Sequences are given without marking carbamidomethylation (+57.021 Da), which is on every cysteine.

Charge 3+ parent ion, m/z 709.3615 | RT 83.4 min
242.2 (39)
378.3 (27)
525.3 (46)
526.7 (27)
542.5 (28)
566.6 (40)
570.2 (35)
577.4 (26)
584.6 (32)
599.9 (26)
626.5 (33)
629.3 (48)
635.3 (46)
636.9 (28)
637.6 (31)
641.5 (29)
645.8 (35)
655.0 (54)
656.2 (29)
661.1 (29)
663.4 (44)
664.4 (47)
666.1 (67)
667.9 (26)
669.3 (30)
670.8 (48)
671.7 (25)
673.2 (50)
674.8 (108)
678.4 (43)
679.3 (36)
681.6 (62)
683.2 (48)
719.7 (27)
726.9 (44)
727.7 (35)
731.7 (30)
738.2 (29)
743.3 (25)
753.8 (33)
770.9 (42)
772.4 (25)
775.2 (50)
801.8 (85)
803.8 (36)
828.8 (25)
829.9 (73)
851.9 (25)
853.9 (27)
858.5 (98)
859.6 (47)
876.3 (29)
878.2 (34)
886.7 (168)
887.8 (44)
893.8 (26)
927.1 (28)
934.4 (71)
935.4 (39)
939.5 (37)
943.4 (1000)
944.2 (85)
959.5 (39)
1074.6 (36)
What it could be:
#1 LQLNNLRAEDTGIYFCAK (0.99)
Mods: only the fixed ones; Molecular formula: C93H148N26O29S; Monoisotopic mass: 2125.0626 Da; Mass error: +0.0 ppm; Bond coverage: 7 of 17; Observed mass: 2125.063 Da; Residues whose order the peaks leave open: L1-Q2, N4-E9, G12-Y14, C16-K18
Assignments:
  242.2 b2
  378.3 y3
  525.3 y4
  801.8 b14++
  858.5 y7
  859.6 y7 M+1
  886.7 y15++
  943.4 y16++
  959.5 y8
  1074.6 y9

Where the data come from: The specimen is from Gallus gallus. The study asks how the proteome of the hen egg vitelline membrane changes during 28 days of egg storage at 4 °C and at 20 °C. Membranes from freshly laid eggs and from stored eggs were pooled (six pools of four eggs per condition) and analysed by label-free GeLC-MS/MS in technical triplicate. Experimental condition: strain: Lohmann Tradition laying hens; material: egg vitelline membrane; time: 28 days storage; treatment: storage at 4 °C. Cleaved with trypsin. MS/MS acquired on LTQ Orbitrap Velos. The fragment scans are low resolution (about ±0.5 m/z).